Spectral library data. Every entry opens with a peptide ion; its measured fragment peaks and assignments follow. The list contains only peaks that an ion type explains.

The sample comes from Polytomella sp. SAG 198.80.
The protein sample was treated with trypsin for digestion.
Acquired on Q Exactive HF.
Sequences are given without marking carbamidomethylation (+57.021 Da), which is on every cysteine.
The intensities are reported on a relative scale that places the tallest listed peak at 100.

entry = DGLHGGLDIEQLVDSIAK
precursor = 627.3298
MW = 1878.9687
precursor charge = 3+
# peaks
101.071 | 1 "immonium Q"
102.055 | 1 "immonium E"
110.071 | 1 "immonium H"
147.112 | 2 "y1"
201.123 | 3 "y2-17"
218.149 | 3 "y2"
229.118 | 2 "internal LD"
302.136 | 3 "internal VDS"
418.265 | 7 "y4"
423.199 | 7 "b4"
480.216 | 7 "b5"
533.292 | 15 "y5"
632.357 | 28 "y6"
650.322 | 13 "b7"
745.451 | 16 "y7"
765.351 | 100 "b8"
856.483 | 13 "y8-17"
878.432 | 22 "b9"
P(correct): 0.99